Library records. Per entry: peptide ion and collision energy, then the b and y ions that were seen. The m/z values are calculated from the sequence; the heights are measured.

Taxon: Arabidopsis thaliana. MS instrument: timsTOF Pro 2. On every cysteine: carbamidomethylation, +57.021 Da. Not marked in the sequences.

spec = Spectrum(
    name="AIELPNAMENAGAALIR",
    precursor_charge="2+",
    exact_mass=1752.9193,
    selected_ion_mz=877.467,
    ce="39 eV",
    peak_mz=[969.471,709.388,785.463,914.505,314.171,543.361,600.383,427.255,1116.583,1045.546,1327.679,1569.805,472.324,840.428],
    rel_int=[100.0,87.4,85.4,76.8,64.3,62.9,58.9,49.7,43.7,41.1,38.4,32.4,31.8,29.2],
    annotation=["b9","b7","y8","y9","b3","y5","y6","b4","y11","y10","y13","y15","y4","b8"]
)

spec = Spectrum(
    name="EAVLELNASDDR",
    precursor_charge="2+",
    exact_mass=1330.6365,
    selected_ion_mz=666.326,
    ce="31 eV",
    peak_mz=[413.239,677.285,919.412,655.366,290.146,492.205,790.369,300.155,927.478,563.242,542.282,1131.564,1032.496],
    rel_int=[100.0,88.8,84.5,81.9,77.6,75.0,74.1,70.7,61.2,54.3,44.8,36.2,17.2],
    annotation=["b4","y6","y8","b6","y2","y4","y7","b3","b9","y5","b5","y10","y9"]
)

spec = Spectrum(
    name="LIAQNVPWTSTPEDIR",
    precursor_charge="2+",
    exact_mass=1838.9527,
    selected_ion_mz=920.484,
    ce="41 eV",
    peak_mz=[1104.532,639.382,918.453,540.314,629.325,288.203,1201.585,1023.562,730.373,298.213,1300.653,817.405,922.515,1414.696],
    rel_int=[100.0,97.9,92.1,84.2,80.6,74.1,68.4,58.3,56.8,50.3,47.5,36.0,35.3,28.1],
    annotation=["y9","b6","y8","b5","y5","y2","y10","b9","y6","b3","y11","y7","b8","y12"]
)

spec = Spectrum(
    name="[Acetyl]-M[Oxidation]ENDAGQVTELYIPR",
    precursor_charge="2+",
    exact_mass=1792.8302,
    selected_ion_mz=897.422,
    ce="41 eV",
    peak_mz=[385.256,903.351,1118.620,1409.589,661.403,790.446,891.493,548.166,676.224,804.283,619.203,548.319,1246.526,990.562,1246.679,1175.642,272.172],
    rel_int=[100.0,88.2,71.9,68.0,64.1,63.4,63.4,54.9,52.3,50.3,45.8,44.4,41.2,40.5,31.4,30.7,12.4],
    annotation=["y3","b8","y9","b12","y5","y6","y7","b4","b6","b7","b5","y4","b11","y8","y11","y10","y2"]
)